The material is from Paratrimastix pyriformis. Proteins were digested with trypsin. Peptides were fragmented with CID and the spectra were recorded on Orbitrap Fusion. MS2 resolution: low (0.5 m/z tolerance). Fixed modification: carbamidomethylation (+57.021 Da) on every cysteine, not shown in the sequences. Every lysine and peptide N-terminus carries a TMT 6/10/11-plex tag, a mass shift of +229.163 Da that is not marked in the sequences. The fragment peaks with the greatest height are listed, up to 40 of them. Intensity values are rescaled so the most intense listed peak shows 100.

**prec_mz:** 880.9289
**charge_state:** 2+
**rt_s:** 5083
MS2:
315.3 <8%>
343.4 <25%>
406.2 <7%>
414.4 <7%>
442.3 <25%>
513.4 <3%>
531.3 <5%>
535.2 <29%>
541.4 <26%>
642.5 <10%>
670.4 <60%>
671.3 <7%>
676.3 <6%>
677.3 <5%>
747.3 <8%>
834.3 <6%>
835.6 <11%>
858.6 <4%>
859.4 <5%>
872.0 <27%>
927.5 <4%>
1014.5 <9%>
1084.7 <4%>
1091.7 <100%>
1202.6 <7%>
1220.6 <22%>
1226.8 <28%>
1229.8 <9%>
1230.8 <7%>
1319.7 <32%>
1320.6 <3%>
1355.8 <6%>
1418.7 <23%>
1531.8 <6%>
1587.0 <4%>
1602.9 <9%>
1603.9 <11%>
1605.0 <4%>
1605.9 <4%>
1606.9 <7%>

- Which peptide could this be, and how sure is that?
  LVVEPCSPDEACR
Posterior probability: 99%

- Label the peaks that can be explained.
  315.3	a(1)
343.4	b(1)
406.2	y(3)
414.4	a(2)
442.3	b(2)
513.4	a(3)
535.2	y(4)
541.4	b(3)
642.5	a(4)
670.4	b(4)
671.3	b(4) iso1
747.3	y(6)
834.3	y(7)
872.0	precursor-H2O 2+
927.5	b(6)
1014.5	b(7)
1091.7	y(9)
1202.6	y(10)-H2O
1220.6	y(10)
1226.8	b(9)
1319.7	y(11)
1320.6	y(11) iso1
1355.8	b(10)
1418.7	y(12)

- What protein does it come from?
  Protein kinase domain-containing protein (PAPYR_1758, A0ABQ8UVR4), residues 206 to 218.

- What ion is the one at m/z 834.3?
  m/z 834.3 is assigned as y(7), that is, the last 7 residues (SPDEACR), charge 1+.